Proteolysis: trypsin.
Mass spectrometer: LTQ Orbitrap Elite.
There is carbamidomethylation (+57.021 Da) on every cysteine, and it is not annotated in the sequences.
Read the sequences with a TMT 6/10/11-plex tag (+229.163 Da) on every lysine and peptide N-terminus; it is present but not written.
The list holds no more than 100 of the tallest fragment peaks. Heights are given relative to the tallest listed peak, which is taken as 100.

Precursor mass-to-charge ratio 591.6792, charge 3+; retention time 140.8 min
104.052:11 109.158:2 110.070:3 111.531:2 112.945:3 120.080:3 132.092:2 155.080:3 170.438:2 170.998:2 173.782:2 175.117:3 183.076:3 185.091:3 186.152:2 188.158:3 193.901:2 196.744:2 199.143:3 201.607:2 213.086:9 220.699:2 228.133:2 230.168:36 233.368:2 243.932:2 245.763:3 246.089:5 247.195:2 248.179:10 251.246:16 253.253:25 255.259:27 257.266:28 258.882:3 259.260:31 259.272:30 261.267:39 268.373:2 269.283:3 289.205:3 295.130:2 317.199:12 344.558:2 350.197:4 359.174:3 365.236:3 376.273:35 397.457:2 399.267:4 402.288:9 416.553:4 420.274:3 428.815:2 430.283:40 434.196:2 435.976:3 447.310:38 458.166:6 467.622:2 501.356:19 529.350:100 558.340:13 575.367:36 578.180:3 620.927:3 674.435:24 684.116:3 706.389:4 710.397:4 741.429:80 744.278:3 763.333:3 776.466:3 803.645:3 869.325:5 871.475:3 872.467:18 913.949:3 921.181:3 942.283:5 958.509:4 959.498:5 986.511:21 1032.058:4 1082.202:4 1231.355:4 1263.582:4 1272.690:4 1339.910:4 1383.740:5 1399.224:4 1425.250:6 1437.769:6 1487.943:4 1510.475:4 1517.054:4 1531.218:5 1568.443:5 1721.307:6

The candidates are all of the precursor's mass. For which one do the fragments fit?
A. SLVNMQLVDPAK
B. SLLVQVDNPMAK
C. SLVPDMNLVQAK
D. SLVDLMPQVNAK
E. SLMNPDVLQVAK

C
Count the b and y ions that match: 5 for A, 4 for B, 10 for C, 5 for D and 6 for E.

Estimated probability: 99%
Marked peaks: 376.273 y1+, 447.310 y2+, 575.367 y3+, 674.435 y4+, 317.199 b1+, 430.283 b2+, 529.350 b3+, 741.429 b5+, 872.467 b6+, 986.511 b7+, 558.340 y3-NH3+, 289.205 a1+, 402.288 a2+, 501.356 a3+, 958.509 a7+, 185.091 internal PD-CO, 213.086 internal PD, 228.133 internal NL, 246.089 internal MN, 359.174 internal MNL, 458.166 internal PDMN, 104.052 imm(M), 230.168 whole tag